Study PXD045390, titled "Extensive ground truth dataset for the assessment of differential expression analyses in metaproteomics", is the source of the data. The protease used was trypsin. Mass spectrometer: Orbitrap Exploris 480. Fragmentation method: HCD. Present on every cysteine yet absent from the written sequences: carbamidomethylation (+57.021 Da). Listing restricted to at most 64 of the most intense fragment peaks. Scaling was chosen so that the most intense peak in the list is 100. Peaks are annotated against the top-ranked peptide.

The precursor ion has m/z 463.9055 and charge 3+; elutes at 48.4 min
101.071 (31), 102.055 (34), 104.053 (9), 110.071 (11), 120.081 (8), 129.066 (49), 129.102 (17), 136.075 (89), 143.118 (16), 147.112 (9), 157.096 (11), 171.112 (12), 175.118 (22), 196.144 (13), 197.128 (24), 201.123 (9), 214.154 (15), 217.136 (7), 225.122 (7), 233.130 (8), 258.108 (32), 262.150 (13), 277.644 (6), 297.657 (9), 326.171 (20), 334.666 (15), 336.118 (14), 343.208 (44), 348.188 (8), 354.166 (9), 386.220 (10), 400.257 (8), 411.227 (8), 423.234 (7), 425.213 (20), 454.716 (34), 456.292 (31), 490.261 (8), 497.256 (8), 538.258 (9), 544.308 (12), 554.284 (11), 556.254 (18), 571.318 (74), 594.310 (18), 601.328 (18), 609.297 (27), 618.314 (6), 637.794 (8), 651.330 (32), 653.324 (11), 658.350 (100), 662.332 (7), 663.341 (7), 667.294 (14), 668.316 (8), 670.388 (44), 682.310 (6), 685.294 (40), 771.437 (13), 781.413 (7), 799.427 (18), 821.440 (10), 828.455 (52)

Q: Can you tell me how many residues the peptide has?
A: Its length is 11 residues.

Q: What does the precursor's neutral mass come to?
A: Result 1388.695 Da; calc: (m/z − 1.00728) × 3.

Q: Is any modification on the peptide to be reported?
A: None to report.

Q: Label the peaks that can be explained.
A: y1 (175.12), y3 (423.23), y4 (538.26), y5 (609.30), b4 (554.28), b4++ (277.64), b5++ (334.67), b6 (781.41), Imm-H (110.07), Imm-F (120.08), Imm-Y (136.08)

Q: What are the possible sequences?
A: {"RPYHNIADFTR": "secure, 99%"}
Likely interfering peptide: VGIGGPVGSGK, 2+, precursor 464.27. Ions: y1 (147.11), b2 (157.10), y4 (348.19), y6 (544.31), y7 (601.33), y8 (658.35), y9 (771.44), y10 (828.46)